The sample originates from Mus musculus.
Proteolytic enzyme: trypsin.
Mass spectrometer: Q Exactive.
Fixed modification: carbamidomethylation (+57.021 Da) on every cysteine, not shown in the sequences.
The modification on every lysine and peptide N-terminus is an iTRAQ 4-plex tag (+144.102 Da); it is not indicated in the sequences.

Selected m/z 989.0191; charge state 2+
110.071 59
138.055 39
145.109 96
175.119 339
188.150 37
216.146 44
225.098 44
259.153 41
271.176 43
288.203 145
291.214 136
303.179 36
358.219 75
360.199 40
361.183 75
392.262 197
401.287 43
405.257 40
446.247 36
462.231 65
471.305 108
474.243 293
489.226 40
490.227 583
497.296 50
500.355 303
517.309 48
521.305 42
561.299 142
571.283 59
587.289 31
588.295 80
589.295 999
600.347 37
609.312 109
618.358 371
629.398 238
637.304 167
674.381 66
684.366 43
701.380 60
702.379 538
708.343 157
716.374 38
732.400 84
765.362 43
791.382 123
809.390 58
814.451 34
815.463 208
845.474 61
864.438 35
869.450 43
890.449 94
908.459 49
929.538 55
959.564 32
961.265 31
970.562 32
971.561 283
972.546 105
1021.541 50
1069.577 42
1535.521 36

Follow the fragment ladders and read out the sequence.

Precursor at m/z 989.0191 and 2+, hence neutral mass 1976.024 Da.

Starting from water plus a proton (19.018), the y series reads from the C-terminus:
y1 291.214: +272.196 = K(+144.10)
y2 392.262: +101.048 = T
y3 521.305: +129.043 = E
y4 618.358: +97.053 = P
y5 732.400: +114.042 = N
y(n) 1069.577: +337.177 = a stretch of undetermined residues
Intact peptide (MH+) less the final y ion: 907.45 = a stretch of undetermined residues

b ions in order from the N-terminus, measured from a proton (1.007):
b1 216.146: +215.139 = A with the terminal +144.10
b2 303.179: +87.033 = S
b3 360.199: +57.020 = G
b4 474.243: +114.044 = N
b5 637.304: +163.061 = Y
b6 708.343: +71.039 = A
b7 809.390: +101.047 = T
b8 908.459: +99.069 = V
b9 1021.541: +113.082 = L/I

The complement of y 732.400 lies 224.10 from b 1021.541: a gap (could be H + S, in either order)

So far the sequence reads ASGNYATVL{224.10}NPETK, with masses in place of the unread parts. I and L are not distinguished.

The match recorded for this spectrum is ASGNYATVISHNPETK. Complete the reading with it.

224.10 = SH (calculated 224.091)
The peptide's calculated mass is 1976.021 Da.

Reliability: 99%
Assigned peaks: 618.358 [y4] | 474.243 [b4] | 392.262 [y2] | 637.304 [b5] | 708.343 [b6] | 291.214 [y1] | 791.382 [b7-18] | 609.312 [a5] | 145.109 [cleaved tag] | 890.449 [b8-18] | 732.400 [y5] | 110.071 [imm(H)] | 809.390 [b7] | 1021.541 [b9] | 908.459 [b8] | 216.146 [b1] | 521.305 [y3] | 1069.577 [y8] | 360.199 [b3] | 600.347 [y4-18] | 188.150 [a1] | 446.247 [a4] | 303.179 [b2]